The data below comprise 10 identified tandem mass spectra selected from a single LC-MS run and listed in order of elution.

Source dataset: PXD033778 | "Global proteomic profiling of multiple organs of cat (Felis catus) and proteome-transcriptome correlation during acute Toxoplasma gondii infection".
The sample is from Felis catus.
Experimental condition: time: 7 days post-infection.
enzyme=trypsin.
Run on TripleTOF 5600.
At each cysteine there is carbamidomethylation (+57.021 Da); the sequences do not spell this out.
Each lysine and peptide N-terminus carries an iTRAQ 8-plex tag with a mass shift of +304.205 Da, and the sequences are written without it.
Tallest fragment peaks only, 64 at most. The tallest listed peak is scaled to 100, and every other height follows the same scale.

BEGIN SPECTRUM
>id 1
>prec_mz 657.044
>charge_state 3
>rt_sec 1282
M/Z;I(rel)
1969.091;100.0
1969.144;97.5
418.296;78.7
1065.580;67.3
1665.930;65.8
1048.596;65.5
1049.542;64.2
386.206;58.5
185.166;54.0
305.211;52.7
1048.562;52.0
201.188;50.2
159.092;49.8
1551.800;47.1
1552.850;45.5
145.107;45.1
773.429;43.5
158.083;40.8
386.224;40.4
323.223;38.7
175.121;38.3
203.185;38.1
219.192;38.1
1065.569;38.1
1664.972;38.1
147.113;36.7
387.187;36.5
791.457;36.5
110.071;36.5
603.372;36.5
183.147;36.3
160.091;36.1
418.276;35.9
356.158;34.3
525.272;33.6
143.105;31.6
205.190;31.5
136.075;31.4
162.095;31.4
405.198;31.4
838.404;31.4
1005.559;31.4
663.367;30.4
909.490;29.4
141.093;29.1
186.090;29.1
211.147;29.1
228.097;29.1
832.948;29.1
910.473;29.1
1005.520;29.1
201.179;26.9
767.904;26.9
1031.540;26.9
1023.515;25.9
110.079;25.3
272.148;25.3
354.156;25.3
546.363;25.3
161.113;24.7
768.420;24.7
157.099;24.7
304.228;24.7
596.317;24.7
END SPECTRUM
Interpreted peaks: y1 = 175.121, y9 = 1065.580, b1 = 418.296, b2 = 546.363, b3 = 603.372, b5 = 791.457, y5-NH3 = 596.317, y9-NH3 = 1048.562, y14-NH3^2+ = 767.904, tag ion = 305.211
Assignment: IQGSTIPINQARPNR
Assignment confidence: fairly confident, 90%
Next best: -
Matched intensity: 17%; Precursor neutral mass: 1968.110 Da

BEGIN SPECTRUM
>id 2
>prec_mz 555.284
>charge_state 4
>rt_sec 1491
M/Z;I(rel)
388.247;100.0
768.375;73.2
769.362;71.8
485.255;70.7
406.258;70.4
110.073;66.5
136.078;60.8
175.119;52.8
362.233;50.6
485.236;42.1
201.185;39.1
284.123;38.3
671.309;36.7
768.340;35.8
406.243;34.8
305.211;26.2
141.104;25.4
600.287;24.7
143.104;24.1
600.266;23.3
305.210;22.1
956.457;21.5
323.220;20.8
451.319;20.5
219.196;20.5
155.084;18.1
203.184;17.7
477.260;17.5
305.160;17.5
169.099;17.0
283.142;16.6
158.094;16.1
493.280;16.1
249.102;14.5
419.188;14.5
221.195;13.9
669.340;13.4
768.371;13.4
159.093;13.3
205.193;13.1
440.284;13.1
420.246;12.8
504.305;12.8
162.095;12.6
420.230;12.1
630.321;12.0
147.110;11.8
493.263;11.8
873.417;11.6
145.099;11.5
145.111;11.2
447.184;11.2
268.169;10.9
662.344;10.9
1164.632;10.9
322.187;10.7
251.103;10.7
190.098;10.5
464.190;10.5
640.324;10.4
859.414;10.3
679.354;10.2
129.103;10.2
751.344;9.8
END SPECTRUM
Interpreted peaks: y1 = 175.119, y2 = 322.187, y3 = 485.255, y4 = 600.287, y5 = 671.309, y6 = 768.371, b1 = 406.258, b8 = 1164.632, y1-NH3 = 158.094, y2-NH3 = 305.160, y6-NH3 = 751.344, int PAD = 284.123, int PPGLQ = 493.280, imm(H) = 110.073, imm(Y) = 136.078, tag ion = 305.211
Assignment: TPPGLQHENTAPADYFR
Assignment confidence: confident, 99%
Next best: -
Matched intensity: 34%; Protein match: Nucleoporin 58 (NUP58, A0ABI7ZSI0); Precursor neutral mass: 2217.107 Da

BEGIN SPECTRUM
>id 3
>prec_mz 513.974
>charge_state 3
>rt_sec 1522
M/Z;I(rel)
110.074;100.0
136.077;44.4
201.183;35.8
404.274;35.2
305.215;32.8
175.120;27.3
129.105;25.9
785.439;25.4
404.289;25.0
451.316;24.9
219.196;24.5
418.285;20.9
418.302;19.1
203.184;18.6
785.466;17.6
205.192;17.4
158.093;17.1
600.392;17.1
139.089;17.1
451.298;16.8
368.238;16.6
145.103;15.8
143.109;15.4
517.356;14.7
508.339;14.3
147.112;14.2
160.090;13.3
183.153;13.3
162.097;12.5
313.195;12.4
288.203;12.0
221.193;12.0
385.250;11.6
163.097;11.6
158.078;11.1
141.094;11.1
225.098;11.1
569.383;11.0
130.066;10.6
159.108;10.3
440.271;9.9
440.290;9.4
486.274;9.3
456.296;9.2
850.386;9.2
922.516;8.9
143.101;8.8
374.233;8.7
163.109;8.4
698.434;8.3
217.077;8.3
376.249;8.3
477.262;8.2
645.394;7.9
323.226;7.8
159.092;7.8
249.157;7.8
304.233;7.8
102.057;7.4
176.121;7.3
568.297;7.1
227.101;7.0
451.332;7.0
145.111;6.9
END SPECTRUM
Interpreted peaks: y1 = 175.120, y2 = 288.203, y3 = 385.250, y4 = 456.296, y5 = 569.383, y7 = 785.439, y8 = 922.516, b1 = 404.274, b2 = 517.356, b6^2+ = 486.274, y1-NH3 = 158.093, b3-H2O = 600.392, imm(H) = 110.074, y1 13C = 176.121
Assignment: VLTHSELAPLR
Assignment confidence: confident, 99%
Next best: -
Matched intensity: 30%; Protein match: SPARC like 1 (SPARCL1, A0ABI7YN95); Precursor neutral mass: 1538.900 Da

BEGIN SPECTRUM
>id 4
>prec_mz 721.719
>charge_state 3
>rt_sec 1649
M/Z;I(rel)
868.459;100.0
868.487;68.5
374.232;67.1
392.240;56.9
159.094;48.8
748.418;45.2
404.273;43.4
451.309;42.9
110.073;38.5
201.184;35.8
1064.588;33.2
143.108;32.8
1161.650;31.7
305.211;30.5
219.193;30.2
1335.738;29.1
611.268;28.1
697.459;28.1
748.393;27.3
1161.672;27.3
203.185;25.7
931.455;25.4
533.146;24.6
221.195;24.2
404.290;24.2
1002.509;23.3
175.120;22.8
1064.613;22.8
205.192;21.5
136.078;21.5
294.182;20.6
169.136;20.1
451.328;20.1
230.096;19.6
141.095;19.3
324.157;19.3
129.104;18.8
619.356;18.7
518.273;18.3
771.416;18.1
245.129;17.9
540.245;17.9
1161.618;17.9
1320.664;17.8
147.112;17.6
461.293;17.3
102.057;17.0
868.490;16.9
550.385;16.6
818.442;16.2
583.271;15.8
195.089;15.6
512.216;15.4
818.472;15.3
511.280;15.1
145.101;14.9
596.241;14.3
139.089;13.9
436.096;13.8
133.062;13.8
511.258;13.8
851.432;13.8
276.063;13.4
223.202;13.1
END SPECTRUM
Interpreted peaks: y1 = 175.120, y4 = 511.280, y6 = 771.416, y7 = 868.487, y9 = 1064.588, y10 = 1161.650, b1 = 392.240, b6 = 931.455, b7 = 1002.509, int PPV = 294.182, int PPE = 324.157, int PPESEA = 611.268, imm(H) = 110.073, tag ion = 305.211
Assignment: SPPESEAPPVPFLHAQR
Assignment confidence: confident, 99%
Next best: -
Matched intensity: 26%; Protein match: Phosphatidylinositol glycan anchor biosynthesis class T (PIGT, A0ABI8A5R6); Precursor neutral mass: 2162.135 Da

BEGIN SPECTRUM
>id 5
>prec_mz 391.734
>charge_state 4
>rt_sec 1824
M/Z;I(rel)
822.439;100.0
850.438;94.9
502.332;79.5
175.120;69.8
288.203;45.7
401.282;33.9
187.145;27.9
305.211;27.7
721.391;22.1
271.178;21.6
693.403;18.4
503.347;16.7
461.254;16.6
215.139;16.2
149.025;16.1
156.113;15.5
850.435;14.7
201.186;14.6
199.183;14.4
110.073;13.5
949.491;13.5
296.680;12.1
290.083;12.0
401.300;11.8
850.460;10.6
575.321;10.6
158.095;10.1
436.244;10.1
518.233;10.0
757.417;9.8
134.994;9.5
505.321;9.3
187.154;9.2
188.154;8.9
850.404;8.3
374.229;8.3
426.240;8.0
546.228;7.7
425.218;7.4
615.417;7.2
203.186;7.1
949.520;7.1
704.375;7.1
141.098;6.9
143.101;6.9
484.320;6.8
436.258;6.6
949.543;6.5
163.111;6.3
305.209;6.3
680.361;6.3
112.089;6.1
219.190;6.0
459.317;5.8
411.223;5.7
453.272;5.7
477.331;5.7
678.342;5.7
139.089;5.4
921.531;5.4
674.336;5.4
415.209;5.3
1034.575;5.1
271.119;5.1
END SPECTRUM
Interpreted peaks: y1 = 175.120, y2 = 288.203, y3 = 401.282, y4 = 502.332, y5 = 615.417, b1 = 436.258, b2^2+ = 296.680, b3 = 721.391, b4 = 850.438, b5 = 949.520, y1-NH3 = 158.095, y2-NH3 = 271.178, y4-H2O = 484.320, b2-NH3 = 575.321, b3-NH3 = 704.375, a3 = 693.403, a4 = 822.439, int IT-CO = 187.145, int IT = 215.139, tag ion = 305.211
Assignment: MREEVITLIR
Assignment confidence: confident, 99%
Next best: -
Matched intensity: 61%; Protein match: IQ motif containing GTPase activating protein 1 (IQGAP1, A0ABI7Y4J9); Precursor neutral mass: 1562.907 Da

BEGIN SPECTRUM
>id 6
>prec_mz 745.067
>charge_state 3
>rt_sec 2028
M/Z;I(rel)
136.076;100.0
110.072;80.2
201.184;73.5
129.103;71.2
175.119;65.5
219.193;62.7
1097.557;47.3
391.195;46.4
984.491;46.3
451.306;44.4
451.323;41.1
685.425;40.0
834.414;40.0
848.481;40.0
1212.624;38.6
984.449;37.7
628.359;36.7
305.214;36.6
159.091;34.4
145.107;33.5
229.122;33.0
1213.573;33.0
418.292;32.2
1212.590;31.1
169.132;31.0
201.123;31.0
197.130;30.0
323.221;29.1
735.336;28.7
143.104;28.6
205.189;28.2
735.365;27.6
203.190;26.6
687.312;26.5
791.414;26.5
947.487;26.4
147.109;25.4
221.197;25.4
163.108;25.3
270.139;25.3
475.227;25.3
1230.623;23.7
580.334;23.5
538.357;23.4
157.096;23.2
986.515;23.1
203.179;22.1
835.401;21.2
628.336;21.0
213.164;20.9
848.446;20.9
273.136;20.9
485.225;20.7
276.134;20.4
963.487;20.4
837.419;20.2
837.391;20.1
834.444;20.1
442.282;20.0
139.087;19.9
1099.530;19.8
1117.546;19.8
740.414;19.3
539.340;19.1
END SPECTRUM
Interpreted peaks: y1 = 451.323, y2 = 538.357, y3 = 685.425, y4 = 848.481, b4 = 735.336, b5 = 834.414, b6 = 947.487, b12^2+ = 848.446, b8-H2O = 1117.546, imm(H) = 110.072, imm(Y) = 136.076, tag ion = 305.214
Assignment: GDEEVISTLHYFSK
Assignment confidence: confident, 99%
Next best: -
Matched intensity: 24%; Protein match: Adaptor protein, phosphotyrosine interacting with PH domain and leucine zipper 2 (APPL2, A0ABI7ZSX2); Precursor neutral mass: 2232.179 Da

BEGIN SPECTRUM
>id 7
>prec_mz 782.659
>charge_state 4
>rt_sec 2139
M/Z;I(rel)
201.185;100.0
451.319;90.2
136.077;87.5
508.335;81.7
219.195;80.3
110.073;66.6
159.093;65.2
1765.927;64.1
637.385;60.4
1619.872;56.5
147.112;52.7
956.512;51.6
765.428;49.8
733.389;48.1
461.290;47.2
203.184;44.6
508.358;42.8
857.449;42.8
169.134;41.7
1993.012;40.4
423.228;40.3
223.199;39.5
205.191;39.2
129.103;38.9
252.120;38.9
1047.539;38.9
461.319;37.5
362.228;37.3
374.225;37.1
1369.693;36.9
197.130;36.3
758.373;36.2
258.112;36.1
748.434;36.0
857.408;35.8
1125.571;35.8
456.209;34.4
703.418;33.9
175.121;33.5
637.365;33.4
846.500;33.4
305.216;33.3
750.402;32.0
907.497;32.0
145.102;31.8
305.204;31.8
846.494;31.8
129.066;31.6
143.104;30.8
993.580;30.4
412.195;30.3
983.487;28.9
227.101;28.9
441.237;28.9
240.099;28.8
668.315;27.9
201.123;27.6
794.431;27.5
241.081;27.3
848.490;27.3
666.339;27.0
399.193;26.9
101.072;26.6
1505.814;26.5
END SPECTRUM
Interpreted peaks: y1 = 451.319, y2 = 508.335, y3 = 637.385, y4 = 765.428, b1 = 362.228, b6 = 846.500, b7 = 993.580, b11 = 1505.814, b12 = 1619.872, b15 = 1993.012, b17^2+ = 1125.571, y4-H2O^2+ = 374.225, imm(Q) = 101.072, imm(H) = 110.073, tag ion = 305.216
Assignment: GVASNLFFVEHNFPEQEIQEGK
Assignment confidence: confident, 99%
Next best: -
Matched intensity: 27%; Protein match: RZ-type domain-containing protein (ZNFX1, A0ABI7ZJF0); Precursor neutral mass: 3126.607 Da

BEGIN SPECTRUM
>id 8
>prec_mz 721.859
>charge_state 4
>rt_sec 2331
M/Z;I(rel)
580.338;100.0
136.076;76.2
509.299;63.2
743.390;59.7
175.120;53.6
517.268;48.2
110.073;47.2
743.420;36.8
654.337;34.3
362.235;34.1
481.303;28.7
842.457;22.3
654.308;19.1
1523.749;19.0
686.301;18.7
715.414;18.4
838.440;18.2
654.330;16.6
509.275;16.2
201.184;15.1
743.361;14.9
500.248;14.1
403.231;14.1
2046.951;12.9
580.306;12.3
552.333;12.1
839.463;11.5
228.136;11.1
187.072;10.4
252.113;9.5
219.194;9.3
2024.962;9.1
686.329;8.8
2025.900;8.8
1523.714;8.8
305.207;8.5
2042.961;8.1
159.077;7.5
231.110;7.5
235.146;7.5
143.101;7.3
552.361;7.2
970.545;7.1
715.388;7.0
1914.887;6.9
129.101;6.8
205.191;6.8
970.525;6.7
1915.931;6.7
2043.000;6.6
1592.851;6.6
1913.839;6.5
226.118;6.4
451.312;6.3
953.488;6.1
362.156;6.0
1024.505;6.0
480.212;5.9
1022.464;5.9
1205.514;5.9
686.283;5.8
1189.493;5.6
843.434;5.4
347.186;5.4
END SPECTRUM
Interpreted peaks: y1 = 175.120, y3 = 403.231, y4 = 517.268, y5 = 654.330, y7 = 838.440, y8 = 953.488, y13 = 1523.749, y16 = 1914.887, y17 = 2042.961, b1 = 362.235, b2 = 509.299, b3 = 580.338, b4 = 743.390, b5 = 842.457, b6 = 970.525, b15 = 2046.951, y4-NH3 = 500.248, y17-H2O = 2024.962, y17-NH3 = 2025.900, a2 = 481.303, int DA-CO = 159.077, int DA = 187.072, imm(H) = 110.073, imm(Y) = 136.076
Assignment: GFAYVQFEDVRDAEDALHNLDR
Assignment confidence: confident, 99%
Next best: -
Matched intensity: 63%; Protein match: RRM domain-containing protein (SRSF10, A0ABI8ABJ2); Precursor neutral mass: 2883.407 Da

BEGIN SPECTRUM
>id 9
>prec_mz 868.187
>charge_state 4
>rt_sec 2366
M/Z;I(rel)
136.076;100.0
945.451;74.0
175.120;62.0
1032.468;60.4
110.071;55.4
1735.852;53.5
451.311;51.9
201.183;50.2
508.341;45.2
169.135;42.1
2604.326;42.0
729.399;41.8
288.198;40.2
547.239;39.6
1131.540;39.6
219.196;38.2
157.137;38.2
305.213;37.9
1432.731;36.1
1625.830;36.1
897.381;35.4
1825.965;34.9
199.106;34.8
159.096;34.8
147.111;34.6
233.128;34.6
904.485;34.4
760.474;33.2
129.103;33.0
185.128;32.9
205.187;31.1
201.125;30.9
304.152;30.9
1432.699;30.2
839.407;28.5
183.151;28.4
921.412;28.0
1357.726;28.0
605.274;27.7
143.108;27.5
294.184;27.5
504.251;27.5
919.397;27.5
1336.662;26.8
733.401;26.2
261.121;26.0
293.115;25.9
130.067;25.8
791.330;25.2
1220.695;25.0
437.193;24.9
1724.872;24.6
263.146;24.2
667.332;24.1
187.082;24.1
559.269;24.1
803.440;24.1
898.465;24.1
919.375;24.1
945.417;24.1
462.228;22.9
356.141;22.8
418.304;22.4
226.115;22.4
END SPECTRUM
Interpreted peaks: y1 = 175.120, y5 = 547.239, y8 = 919.375, y9 = 1032.468, y10 = 1131.540, b4 = 760.474, b8 = 1220.695, b9 = 1357.726, b11 = 1625.830, b13 = 1825.965, b13-H2O^2+ = 904.485, imm(H) = 110.071, tag ion = 305.213
Assignment: TILQMSLEHHMVTPLTAMVIENEAGDER
Assignment confidence: fairly confident, 90%
Next best: -
Matched intensity: 23%; Protein match: Inter-alpha-trypsin inhibitor heavy chain 2 (ITIH2, A0ABI7Y5K4); Precursor neutral mass: 3468.719 Da

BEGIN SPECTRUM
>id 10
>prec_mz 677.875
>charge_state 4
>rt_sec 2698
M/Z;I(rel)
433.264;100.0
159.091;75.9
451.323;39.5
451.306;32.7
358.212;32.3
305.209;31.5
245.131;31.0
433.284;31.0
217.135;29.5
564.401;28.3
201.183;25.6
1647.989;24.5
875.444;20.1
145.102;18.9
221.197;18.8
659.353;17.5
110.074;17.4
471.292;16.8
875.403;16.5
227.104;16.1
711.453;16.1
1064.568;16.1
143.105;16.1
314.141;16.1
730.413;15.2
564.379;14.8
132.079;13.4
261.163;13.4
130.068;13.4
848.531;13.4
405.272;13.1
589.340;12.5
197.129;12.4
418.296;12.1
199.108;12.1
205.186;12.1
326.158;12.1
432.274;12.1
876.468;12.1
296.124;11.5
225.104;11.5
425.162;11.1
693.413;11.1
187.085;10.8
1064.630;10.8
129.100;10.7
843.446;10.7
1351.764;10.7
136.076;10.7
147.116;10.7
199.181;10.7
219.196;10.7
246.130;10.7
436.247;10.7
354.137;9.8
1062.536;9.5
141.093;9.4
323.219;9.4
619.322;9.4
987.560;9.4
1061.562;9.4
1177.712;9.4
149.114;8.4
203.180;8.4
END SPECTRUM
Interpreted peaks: y1 = 451.323, y2 = 564.401, y4 = 848.531, y7 = 1177.712, y7^2+ = 589.340, y11 = 1647.989, b1 = 433.264, b5 = 875.444, a1 = 405.272, int PFL = 358.212, imm(H) = 110.074, imm(W) = 159.091
Assignment: QPESEWPFLIITDHFLK
Assignment confidence: fairly confident, 90%
Next best: -
Matched intensity: 34%; Protein match: Ataxin-10 (ATXN10, A0ABI7Y334); Precursor neutral mass: 2707.471 Da